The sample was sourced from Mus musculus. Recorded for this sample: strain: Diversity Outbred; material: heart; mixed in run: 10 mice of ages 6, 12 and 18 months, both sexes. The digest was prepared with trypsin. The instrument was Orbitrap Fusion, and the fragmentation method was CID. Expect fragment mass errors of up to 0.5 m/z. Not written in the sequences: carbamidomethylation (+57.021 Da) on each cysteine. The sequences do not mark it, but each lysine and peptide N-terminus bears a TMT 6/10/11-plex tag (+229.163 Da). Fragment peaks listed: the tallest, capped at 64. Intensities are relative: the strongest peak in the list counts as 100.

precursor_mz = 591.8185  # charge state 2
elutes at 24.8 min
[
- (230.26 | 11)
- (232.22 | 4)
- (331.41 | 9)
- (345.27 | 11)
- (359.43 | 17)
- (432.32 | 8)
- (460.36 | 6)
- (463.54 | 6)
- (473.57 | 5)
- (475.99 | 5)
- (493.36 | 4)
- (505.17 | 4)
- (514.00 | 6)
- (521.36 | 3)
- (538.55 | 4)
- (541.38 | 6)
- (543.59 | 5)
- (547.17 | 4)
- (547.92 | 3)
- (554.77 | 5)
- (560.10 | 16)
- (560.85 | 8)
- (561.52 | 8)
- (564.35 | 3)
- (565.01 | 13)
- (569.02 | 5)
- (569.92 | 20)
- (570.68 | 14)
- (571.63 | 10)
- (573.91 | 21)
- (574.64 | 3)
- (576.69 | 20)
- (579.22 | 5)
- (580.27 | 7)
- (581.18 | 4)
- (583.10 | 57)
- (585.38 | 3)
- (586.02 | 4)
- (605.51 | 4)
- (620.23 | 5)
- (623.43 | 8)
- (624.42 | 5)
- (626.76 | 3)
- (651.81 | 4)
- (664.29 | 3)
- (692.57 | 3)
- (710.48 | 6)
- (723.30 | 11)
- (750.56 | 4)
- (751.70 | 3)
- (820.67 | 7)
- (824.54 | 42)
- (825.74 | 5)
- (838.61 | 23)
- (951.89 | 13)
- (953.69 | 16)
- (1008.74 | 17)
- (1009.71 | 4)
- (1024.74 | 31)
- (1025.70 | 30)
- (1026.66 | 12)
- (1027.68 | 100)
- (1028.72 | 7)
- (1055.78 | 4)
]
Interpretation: ETYSQLGR
Match confidence: 99%
PTMs: only the fixed ones
Precursor mass error: -1.6 ppm
Cleavages seen: 7 of 7
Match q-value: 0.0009
Source protein: Myosin regulatory light chain 2, atrial isoform (Myl7, Q9QVP4)
Location: 59-66
Residues whose order the peaks leave open: none
Assigned peaks: 232.22 y2 | 331.41 a1 | 345.27 y3 | 359.43 b1 | 432.32 a2 | 460.36 b2 | 583.10 p-18(2+) | 605.51 b3-18 | 623.43 b3 | 692.57 b4-18 | 710.48 b4 | 723.30 y6 | 824.54 y7 | 838.61 b5 | 1008.74 b7 | 1009.71 b7 isotope